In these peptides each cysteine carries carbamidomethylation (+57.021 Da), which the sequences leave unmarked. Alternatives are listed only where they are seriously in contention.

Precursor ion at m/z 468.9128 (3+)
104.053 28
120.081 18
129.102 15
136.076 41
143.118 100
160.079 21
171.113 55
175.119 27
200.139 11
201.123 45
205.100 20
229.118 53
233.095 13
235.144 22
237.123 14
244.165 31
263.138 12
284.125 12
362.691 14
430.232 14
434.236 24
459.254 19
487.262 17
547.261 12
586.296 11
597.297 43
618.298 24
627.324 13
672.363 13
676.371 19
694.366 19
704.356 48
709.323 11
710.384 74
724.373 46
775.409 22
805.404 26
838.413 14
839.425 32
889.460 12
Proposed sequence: LGPDALNPGSQAHK
Reliability: 90%
Alternatives: none
Modifications: none
Chemical formula: C60H97N19O20
Mass error: +0.6 ppm
Explained intensity: 25%
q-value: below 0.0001
Peak labels:
104.053 28 none
120.081 18 none
129.102 15 y1-H2O
136.076 41 none
143.118 100 a2
160.079 21 none
171.113 55 b2
175.119 27 none
200.139 11 none
201.123 45 none
205.100 20 none
229.118 53 none
233.095 13 none
235.144 22 none
237.123 14 none
244.165 31 none
263.138 12 none
284.125 12 int(PDA)
362.691 14 y7 2+
430.232 14 none
434.236 24 none
459.254 19 none
487.262 17 none
547.261 12 none
586.296 11 none
597.297 43 none
618.298 24 none
627.324 13 y6
672.363 13 none
676.371 19 none
694.366 19 none
704.356 48 none
709.323 11 none
710.384 74 none
724.373 46 y7
775.409 22 none
805.404 26 none
838.413 14 y8
839.425 32 none
889.460 12 none

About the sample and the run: Enzymatic digestion was performed using trypsin. Spectra from Orbitrap Exploris 480, fragmentation method HCD.